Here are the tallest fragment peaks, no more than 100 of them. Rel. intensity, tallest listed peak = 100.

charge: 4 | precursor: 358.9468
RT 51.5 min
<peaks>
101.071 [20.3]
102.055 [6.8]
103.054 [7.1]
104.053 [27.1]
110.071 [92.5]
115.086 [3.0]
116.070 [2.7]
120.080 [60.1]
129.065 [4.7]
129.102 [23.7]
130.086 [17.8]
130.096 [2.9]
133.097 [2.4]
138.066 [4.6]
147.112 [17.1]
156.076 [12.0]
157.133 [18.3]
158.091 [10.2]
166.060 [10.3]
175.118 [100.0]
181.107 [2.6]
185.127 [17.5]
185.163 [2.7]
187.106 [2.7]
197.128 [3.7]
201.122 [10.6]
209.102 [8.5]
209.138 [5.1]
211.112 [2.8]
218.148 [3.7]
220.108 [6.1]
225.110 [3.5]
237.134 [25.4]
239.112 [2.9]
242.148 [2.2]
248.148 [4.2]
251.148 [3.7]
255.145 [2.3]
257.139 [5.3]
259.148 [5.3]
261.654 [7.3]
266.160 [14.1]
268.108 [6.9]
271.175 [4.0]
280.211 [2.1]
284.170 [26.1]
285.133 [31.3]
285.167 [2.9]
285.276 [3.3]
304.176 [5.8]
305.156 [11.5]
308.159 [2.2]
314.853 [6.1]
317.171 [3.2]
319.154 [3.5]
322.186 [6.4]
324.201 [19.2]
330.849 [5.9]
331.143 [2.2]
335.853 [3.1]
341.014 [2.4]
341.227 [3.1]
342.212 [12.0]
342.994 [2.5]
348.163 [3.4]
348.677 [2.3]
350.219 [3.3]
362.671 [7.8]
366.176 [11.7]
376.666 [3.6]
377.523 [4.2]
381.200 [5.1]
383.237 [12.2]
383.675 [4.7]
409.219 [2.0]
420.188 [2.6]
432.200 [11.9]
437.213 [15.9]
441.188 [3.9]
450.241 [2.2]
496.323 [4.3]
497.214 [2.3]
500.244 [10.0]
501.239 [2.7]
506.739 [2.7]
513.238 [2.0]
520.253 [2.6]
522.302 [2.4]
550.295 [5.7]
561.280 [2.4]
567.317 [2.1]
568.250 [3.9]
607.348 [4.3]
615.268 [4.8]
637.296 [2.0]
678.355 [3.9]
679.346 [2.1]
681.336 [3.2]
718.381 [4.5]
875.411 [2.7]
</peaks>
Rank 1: MDIHALQQIVHK
Confidence: high, 99%
Elemental formula: C63H105N19O17S | Theoretical neutral mass: 1431.7657 Da | Precursor mass error: -5.3 ppm | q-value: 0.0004 | From protein: Succinate dehydrogenase/fumarate reductase, flavoprotein subunit (sdhA or nadB, A0A0K2G833)
Annotation: y1 at 147.112, y2 at 284.170, y3 at 383.237, y4 at 496.323, b4 at 497.214, b5 at 568.250, b6 at 681.336, y1-H2O at 129.102, y1-NH3 at 130.086, y2-H2O at 266.160, y5-NH3 at 607.348, y5-NH3++ at 304.176, IHA internal at 322.186, IVH internal at 350.219, DIH internal at 366.176, DIHA internal at 437.213, HALQ internal at 450.241, Q immonium at 101.071, M immonium at 104.053, H immonium at 110.071

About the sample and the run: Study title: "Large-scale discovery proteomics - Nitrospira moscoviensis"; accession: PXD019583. Organism: Nitrospira moscoviensis. Conditions of this sample: run type: fraction series; strain: M-1; genome: NZ_CP011801.1; material: cells; medium: NOB mineral salts medium with nitrite; setting: membrane bioreactor, steady state; extract: soluble protein fraction, high pH reversed-phase fractionated; fraction: high pH fraction 6. Enzyme: trypsin. The instrument was Q Exactive.